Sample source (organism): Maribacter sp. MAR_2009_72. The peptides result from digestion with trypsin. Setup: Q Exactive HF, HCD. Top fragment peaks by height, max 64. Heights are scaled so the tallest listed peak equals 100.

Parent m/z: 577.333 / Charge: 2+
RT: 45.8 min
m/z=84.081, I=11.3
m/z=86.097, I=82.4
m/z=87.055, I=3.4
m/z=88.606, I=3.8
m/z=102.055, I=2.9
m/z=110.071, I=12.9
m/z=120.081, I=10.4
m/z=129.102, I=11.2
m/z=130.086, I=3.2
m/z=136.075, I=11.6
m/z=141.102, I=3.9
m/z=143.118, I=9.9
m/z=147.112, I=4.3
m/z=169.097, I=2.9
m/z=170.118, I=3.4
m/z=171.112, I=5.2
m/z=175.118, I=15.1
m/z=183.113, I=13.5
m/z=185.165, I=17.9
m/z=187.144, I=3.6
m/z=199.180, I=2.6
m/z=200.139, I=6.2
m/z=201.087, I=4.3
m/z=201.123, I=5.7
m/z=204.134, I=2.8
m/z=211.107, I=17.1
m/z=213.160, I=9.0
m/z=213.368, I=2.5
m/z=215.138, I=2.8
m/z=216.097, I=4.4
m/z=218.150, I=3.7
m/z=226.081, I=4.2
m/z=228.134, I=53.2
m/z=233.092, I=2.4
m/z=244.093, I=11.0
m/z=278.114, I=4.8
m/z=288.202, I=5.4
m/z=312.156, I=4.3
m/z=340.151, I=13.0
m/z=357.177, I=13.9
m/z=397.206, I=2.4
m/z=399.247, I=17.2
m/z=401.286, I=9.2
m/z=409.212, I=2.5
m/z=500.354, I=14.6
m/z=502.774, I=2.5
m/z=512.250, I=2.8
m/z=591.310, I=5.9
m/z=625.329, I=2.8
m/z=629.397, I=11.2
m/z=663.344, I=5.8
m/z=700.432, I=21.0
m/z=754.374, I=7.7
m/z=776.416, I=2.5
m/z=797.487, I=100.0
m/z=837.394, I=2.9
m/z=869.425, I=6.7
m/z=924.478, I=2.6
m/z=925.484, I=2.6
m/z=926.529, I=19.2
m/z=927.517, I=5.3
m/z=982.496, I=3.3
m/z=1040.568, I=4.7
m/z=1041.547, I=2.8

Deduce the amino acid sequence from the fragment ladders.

Converting the precursor at m/z 577.333 (2+) to neutral mass gives 1152.651 Da.

Stepping through the y ions from the C-terminus, beginning from water plus a proton (19.018):
y1 175.118: +156.100 = R
y2 288.202: +113.084 = L/I
y3 401.286: +113.084 = L/I
y4 500.354: +99.068 = V
y5 629.397: +129.043 = E
y6 700.432: +71.035 = A
y7 797.487: +97.055 = P
y8 926.529: +129.042 = E
y9 1040.568: +114.039 = N
What remains between the final y ion and the whole peptide (MH+)? 113.09 = L/I

The b ions, taken from the N-terminus, build up from a proton (1.007):
b2 228.134: +227.127 = a gap that may be A + R, or L/I + N, or Q + V (this step gives no order)
b3 357.177: +129.043 = E

Match = LNEPAEVILR, mass (calc.) = 1152.650 Da. Telling L from I takes more than these masses.

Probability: 0.99
Peak labels: 175.118 y1, 288.202 y2, 401.286 y3, 500.354 y4, 629.397 y5, 700.432 y6, 797.487 y7, 399.247 y7^2, 926.529 y8, 1040.568 y9, 228.134 b2, 357.177 b3, 211.107 b2-NH3, 340.151 b3-NH3, 200.139 a2, 141.102 int(PA-CO), 169.097 int(PA), 185.165 int(VI-CO), 201.087 int(AE), 213.160 int(VI), 216.097 int(NE-CO), 226.081 int(NE-H2O), 244.093 int(NE), 397.206 int(PAEV), 86.097 Imm-L/I, 87.055 Imm-N, 102.055 Imm-E